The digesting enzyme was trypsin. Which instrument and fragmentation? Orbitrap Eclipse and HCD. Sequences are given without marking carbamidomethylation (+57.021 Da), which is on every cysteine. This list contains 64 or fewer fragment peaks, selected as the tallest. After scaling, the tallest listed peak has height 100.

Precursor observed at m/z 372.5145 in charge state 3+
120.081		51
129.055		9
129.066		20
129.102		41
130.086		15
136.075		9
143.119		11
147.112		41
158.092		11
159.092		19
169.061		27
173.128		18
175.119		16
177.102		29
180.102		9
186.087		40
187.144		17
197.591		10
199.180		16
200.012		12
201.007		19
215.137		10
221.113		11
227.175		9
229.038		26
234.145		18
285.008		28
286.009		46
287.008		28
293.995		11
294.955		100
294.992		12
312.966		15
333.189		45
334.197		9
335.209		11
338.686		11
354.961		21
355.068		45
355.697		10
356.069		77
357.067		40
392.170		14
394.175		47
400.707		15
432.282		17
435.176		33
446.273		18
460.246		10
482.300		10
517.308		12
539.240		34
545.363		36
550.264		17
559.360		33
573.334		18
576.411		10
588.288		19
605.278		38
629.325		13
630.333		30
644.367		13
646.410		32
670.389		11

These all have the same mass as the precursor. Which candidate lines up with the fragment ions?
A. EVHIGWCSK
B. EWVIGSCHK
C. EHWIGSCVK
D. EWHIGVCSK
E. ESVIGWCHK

Answer D: EWHIGVCSK. Matches (b and y ions) = 4 for A, 2 for B, 2 for C, 6 for D and 1 for E.

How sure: 0.98
Fragment matches:
394.175: y3
147.112: y1
129.102: y1-H2O
605.278: b5-H2O
435.176: b3-H2O
159.092: immonium W
234.145: y2
550.264: y5
130.086: y1-NH3
400.707: y7 2+
197.591: y3 2+